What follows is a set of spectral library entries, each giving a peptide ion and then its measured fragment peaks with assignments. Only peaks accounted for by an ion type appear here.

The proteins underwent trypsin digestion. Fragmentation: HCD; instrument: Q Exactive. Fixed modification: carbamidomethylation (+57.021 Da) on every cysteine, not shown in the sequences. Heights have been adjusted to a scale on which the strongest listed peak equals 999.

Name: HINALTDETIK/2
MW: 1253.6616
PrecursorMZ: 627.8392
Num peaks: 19
87.056 58 immonium N
101.108 58 immonium K
102.055 59 immonium E
110.072 917 immonium H
129.102 999 y1-H2O
130.086 184 y1-NH3
147.113 374 y1
223.155 914 a2
242.186 71 y2-H2O
251.150 457 b2
260.197 84 y2
347.182 107 b3-H2O
361.245 56 y3
490.288 89 y4
706.362 71 y6
765.388 82 b7
890.482 75 y8
1004.526 316 y9
1117.609 102 y10
Est. probability: 99%

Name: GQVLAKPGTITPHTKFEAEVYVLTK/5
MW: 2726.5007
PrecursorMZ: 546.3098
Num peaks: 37
200.139 638 int. AK
201.087 93 int. EA
213.160 306 int. VL
215.139 124 int. TI
228.134 109 int. QV
230.150 194 y2-H2O
235.119 270 int. PH
235.144 315 int. VY-CO
248.160 732 y2
256.129 140 int. PGT
263.139 310 int. VY
284.197 118 int. VLA
285.156 198 b3
312.192 80 y5++
361.244 753 y3
362.209 97 int. VYV
369.213 100 int. PGTI
452.251 134 b5-NH3
460.313 568 y4
470.262 110 int. PGTIT
477.267 103 int. YVLT
554.635 96 y14+++
623.376 999 y5
711.052 251 y19+++
722.444 511 y6
831.448 279 y14++
833.481 77 y7-H2O
834.480 83 b9-H2O
851.490 158 y7
881.974 76 y15++
922.526 126 y8
1017.550 101 y18++
1051.568 76 y9
1066.077 142 y19++
1066.576 215 y19++ M+1
1198.635 147 y10
1427.778 72 y12
Est. probability: 99%

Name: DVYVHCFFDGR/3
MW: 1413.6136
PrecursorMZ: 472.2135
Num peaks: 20
110.072 482 immonium H
120.081 208 immonium F
136.076 383 immonium Y
158.092 32 y1-NH3
175.119 57 y1
187.108 999 a2
215.103 94 b2
215.114 25 y2-NH3
232.140 408 y2
237.134 73 int. VH
298.097 65 int. HC
347.167 47 y3
400.198 70 int. YVH
469.701 240 y7++
494.235 53 y4
519.236 28 y8++
600.768 38 y9++
641.304 106 y5
801.334 239 y6
938.393 95 y7
Est. probability: 99%